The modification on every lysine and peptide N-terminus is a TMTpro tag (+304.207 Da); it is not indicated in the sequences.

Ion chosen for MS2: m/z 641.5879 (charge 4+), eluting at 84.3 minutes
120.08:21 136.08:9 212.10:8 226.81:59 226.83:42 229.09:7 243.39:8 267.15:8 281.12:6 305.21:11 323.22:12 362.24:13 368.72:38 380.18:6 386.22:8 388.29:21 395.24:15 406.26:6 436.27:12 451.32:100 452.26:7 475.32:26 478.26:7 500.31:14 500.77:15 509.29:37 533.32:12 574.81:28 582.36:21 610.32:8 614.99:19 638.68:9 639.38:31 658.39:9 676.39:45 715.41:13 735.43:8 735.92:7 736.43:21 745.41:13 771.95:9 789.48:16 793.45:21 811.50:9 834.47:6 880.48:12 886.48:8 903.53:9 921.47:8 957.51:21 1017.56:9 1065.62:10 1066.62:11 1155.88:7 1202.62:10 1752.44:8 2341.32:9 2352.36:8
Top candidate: GISNLNNMAMFSVSGPGMK (prob. 99%)
Modifications: only the fixed ones; Theoretical neutral mass: 2562.3254 Da; Explained intensity: 45%; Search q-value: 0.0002; Order not shown by the fragments: S3-N4, M8-V13
Fragment ions:
120.08	immonium F
212.10	GPG internal
229.09	NN internal
305.21	tag ion
362.24	b1
368.72	y4++
451.32	y1
475.32	b2
582.36	y2
639.38	y3
658.39	b4-H2O
676.39	b4
736.43	y4
789.48	b5
793.45	y5
880.48	y6
903.53	b6
1017.56	b7
1202.62	b9-NH3

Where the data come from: Protease: trypsin. The data come from Orbitrap Fusion Lumos.